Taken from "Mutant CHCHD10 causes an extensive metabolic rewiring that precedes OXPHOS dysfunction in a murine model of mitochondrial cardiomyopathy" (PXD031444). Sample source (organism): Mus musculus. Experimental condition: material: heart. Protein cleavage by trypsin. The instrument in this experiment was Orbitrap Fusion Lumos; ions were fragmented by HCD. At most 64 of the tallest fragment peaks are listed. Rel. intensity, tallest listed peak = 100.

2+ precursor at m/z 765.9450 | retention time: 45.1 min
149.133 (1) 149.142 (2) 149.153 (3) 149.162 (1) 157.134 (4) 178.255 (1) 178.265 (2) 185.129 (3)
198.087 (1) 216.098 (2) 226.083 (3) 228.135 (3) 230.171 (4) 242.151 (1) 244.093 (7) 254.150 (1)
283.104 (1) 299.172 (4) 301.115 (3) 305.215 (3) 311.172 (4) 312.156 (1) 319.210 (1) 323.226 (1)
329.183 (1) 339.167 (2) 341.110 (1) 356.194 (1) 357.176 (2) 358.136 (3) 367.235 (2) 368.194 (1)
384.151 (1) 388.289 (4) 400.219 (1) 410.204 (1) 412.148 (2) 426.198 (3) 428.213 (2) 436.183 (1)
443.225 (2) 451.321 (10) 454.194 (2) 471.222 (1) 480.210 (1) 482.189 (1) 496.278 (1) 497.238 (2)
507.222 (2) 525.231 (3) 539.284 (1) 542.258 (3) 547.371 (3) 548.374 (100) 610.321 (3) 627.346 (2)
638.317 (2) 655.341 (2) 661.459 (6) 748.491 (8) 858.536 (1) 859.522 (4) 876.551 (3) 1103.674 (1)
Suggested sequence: ALNEGGLQSIPK(tmtpro)
ID confidence: 99%
Molecular formula: C61[13C]7H116N16[15N]2O21
Theoretical neutral mass: 1529.8738 Da
Precursor error: +1.1 ppm
Backbone bonds with an ion: 9 of 11
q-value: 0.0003
From protein: Electron transfer flavoprotein-ubiquinone oxidoreductase, mitochondrial (Etfdh, Q921G7)
Position in protein: 364-375
Organism: Mus musculus
Measured neutral mass: 1529.875 Da
Order not shown by the fragments: A1-L2
Peak assignments: 157.13 [a2]; 185.13 [b2]; 198.09 [int. QS-H2O]; 216.10 [int. QS]; 226.08 [int. NE-H2O]; 228.14 [int. LN]; 242.15 [int. LQ]; 244.09 [int. NE]; 283.10 [int. NEG-H2O]; 299.17 [b3]; 301.12 [int. NEG]; 305.22 [tag ion]; 311.17 [int. LQS-H2O]; 329.18 [int. LQS]; 339.17 [int. LNE-H2O]; 356.19 [int. GGLQ]; 357.18 [int. LNE]; 358.14 [int. NEGG]; 400.22 [a4]; 410.20 [b4-H2O]; 428.21 [b4]; 451.32 [y1]; 525.23 [b6-NH3]; 542.26 [b6]; 548.37 [y2]; 627.35 [a7]; 638.32 [b7-NH3]; 655.34 [b7]; 661.46 [y3]; 748.49 [y4]; 858.54 [y5-H2O]; 859.52 [y5-NH3]; 876.55 [y5]; 1103.67 [y8]